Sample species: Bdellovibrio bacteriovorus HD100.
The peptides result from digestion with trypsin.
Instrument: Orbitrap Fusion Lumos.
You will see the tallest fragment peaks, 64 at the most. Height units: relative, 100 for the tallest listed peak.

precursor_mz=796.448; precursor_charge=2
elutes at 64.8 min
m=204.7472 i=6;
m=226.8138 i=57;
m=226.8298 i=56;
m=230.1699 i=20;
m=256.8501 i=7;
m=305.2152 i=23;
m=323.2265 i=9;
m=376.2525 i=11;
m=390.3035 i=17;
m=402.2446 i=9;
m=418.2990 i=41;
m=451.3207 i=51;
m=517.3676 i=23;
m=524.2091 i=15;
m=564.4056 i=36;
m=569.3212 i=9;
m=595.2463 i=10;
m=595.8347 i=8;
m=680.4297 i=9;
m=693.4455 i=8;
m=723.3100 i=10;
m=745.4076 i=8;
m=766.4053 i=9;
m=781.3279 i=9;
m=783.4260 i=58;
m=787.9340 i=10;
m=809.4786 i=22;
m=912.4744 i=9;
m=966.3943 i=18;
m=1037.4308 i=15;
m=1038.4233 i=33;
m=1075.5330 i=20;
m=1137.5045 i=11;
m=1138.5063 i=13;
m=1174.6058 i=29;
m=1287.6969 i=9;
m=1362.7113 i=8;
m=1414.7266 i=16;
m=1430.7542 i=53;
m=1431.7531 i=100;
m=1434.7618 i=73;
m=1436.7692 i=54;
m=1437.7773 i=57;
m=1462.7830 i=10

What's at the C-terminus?
It is arginine (R).

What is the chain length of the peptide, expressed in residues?
Length: 11 residues.

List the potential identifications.
(+304.21)-LVYEPFHAGVR, probability 99%

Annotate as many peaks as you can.
cleaved tag 305.22
a1 390.30
y4 402.24
b1 418.30
b2 517.37
b7 2+ 595.83
b3 680.43
y7-NH3 766.41
y7 783.43
precursor-NH3 2+ 787.93
b4 809.48
y8 912.47
y9 1075.53
y10 1174.61

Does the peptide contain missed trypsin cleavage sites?
Zero.

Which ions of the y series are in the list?
y4, y7, y8, y9 and y10.

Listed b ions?
b1, b2, b3, b4 and b7.

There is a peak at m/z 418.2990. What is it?
The ion b1 accounts for m/z 418.2990: the first residue (L), charge 1+.